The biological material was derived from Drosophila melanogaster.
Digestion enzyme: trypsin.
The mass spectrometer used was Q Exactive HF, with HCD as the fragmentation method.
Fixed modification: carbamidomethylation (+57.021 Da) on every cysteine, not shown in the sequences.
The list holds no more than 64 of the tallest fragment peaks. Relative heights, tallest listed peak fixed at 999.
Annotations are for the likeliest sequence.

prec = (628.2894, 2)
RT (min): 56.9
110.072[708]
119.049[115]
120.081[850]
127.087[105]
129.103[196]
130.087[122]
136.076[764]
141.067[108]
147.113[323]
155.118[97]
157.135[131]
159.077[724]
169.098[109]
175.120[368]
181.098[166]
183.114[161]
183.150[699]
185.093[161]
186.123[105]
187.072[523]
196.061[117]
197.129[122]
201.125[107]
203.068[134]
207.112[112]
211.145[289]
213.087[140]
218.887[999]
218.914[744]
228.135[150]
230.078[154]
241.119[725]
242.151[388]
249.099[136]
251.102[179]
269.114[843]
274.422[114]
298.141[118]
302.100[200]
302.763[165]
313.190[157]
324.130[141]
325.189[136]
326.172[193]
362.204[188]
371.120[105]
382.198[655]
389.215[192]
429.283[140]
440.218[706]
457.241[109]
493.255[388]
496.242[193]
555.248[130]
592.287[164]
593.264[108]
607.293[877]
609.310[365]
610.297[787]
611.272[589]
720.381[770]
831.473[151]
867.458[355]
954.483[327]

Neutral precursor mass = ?
Computed: 1254.564 Da. Method: (m/z − 1.00728) × 2.

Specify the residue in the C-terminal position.
R, arginine.

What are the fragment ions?
- immonium F, 120.081
- a2, 159.077
- y1, 175.120
- b2, 187.072
- b3, 302.100
- b4-H2O, 371.120
- y5, 493.255
- y6, 607.293
- y7, 720.381
- y8, 867.458
- y9, 954.483

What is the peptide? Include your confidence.
DADSFINGFGGR (firm, 99%)